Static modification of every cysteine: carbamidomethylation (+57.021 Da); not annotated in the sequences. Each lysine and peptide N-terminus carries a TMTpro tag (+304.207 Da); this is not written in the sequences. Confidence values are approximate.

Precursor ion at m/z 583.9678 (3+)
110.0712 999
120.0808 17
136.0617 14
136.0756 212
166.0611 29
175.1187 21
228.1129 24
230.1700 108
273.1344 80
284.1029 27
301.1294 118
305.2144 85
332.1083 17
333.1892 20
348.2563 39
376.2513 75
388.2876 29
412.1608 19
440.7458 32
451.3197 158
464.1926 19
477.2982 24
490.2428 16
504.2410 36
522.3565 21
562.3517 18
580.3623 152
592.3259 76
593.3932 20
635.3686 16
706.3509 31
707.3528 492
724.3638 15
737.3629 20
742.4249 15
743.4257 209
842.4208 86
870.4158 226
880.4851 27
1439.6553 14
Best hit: ATDDYHYEK
Confidence: high
Elemental formula: C66[13C]14H118N14[15N]4O25; Error: -2.9 ppm; Cleavages seen: 8 of 8; Precursor neutral mass: 1748.882 Da; Order not fixed by the main ion series: none
Peak assignments: 451.3197 is y1 | 580.3623 is y2 | 743.4257 is y3 | 880.4851 is y4 | 440.7458 is y4^2+ | 376.2513 is b1 | 477.2982 is b2 | 592.3259 is b3 | 707.3528 is b4 | 870.4158 is b5 | 504.2410 is b6^2+ | 562.3517 is y2-18 | 348.2563 is a1 | 842.4208 is a5 | 273.1344 is int YH-28 | 301.1294 is int YH | 332.1083 is int TDD | 464.1926 is int YHY | 110.0712 is Imm-H | 136.0756 is Imm-Y | 305.2144 is intact tag

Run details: The origin of the sample is Homo sapiens. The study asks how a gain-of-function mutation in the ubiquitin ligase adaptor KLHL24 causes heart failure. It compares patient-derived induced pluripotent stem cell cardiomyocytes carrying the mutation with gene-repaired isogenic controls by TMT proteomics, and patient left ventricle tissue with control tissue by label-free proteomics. Cleaved with trypsin. Mass spectrometer: Orbitrap Exploris 480. Fragmentation method: HCD.